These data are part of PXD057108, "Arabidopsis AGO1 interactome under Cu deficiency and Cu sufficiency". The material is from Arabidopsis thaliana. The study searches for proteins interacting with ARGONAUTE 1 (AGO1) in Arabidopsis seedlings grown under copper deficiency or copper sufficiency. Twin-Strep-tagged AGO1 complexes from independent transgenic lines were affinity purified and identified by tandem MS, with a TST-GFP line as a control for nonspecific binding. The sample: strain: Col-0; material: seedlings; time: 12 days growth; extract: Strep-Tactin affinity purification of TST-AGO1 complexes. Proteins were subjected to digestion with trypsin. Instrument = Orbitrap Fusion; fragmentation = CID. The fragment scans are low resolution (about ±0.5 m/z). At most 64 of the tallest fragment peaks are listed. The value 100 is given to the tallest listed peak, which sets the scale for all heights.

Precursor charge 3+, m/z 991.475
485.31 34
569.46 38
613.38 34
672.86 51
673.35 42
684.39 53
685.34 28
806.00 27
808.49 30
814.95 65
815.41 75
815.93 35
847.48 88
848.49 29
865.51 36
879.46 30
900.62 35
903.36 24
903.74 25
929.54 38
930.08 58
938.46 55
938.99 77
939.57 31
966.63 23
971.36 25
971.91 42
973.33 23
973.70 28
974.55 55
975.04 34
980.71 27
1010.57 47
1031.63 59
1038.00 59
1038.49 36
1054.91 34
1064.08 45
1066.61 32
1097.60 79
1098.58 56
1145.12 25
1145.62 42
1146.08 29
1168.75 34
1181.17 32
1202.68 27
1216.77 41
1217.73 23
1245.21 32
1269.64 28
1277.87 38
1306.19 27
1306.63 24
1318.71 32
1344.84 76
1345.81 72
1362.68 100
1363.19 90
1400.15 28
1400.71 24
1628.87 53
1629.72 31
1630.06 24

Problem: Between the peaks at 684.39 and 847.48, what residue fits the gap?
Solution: Gap of 163.09 observed, consistent with residue mass 163.06 for tyrosine (Y).

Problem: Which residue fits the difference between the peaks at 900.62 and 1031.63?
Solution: Taking the difference yields 131.01, in agreement with methionine (M), residue mass 131.04.

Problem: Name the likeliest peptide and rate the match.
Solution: DALRLPSFMGQQPFDTASYYAQFYR 99%

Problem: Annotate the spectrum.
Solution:
ion	m/z
y3	485.31
y4	613.38
y5	684.39
y6	847.48
y7	1010.57
y8	1097.60
y9	1168.75
y10	1269.64
y13	1628.87
y13 2+	814.95
y16 2+	971.91
y20 2+	1202.68
b5	569.46
b8	900.62
b9	1031.63
b11	1216.77
b12	1344.84
b12 2+	672.86
b16 2+	903.36
b17 2+	938.46
y13-H2O 2+	806.00
b18-H2O 2+	973.33
y23 3+ or b17-H2O 2+	929.54
b20 2+ or y19-H2O 2+	1145.12
y5 iso1	685.34
y6 iso1	848.49
y8 iso1	1098.58
b11 iso1	1217.73
b12 iso1	1345.81
y13 iso1	1629.72

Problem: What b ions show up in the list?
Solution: b5, b8, b9, b11, b12, b16 and b17.